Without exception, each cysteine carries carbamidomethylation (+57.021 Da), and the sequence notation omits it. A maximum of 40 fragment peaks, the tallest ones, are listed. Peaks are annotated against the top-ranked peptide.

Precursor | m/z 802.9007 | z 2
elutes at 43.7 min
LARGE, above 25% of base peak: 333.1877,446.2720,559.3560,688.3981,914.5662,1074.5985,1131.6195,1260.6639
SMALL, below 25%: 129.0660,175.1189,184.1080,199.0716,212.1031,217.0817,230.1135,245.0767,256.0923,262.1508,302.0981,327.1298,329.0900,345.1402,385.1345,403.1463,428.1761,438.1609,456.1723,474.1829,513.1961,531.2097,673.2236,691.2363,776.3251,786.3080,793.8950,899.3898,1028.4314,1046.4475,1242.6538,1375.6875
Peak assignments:
y10: 1131.6195
y6: 688.3981
y8: 914.5662
y4: 446.2720
y3: 333.1877
y9: 1074.5985
y5: 559.3560
y11: 1260.6639
y12: 1375.6875
y2: 262.1508
b4-H2O: 327.1298
b4: 345.1402
b5-H2O: 456.1723
b8-H2O: 786.3080
y1: 175.1189
b3: 230.1135
internal-TD: 217.0817
internal-DE: 245.0767
b7-H2O: 673.2236
b6-H2O: 513.1961
b5: 474.1829
precursor-H2O++: 793.8950
y11-H2O: 1242.6538
internal-TD-H2O: 199.0716
b2: 129.0660
b9-H2O: 899.3898
b7: 691.2363
internal-DEG: 302.0981
b3-H2O: 212.1031
b10: 1046.4475
b10-H2O: 1028.4314
internal-GTDE: 403.1463
b6: 531.2097
Candidate peptides:
1. AGTDEGCLIEILASR (firm)
Precursor error: -0.5 ppm; Protein: Annexin A4 (ANXA4, P09525); Neutral mass: 1603.787 Da

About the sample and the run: Sample organism: Homo sapiens. The sample: run type: fraction series; strain: Hep3B; material: cells; health: hepatocellular carcinoma; method: Q Exactive, data-dependent LC-MS/MS; fraction: fraction 5. Method used for fragmentation: HCD.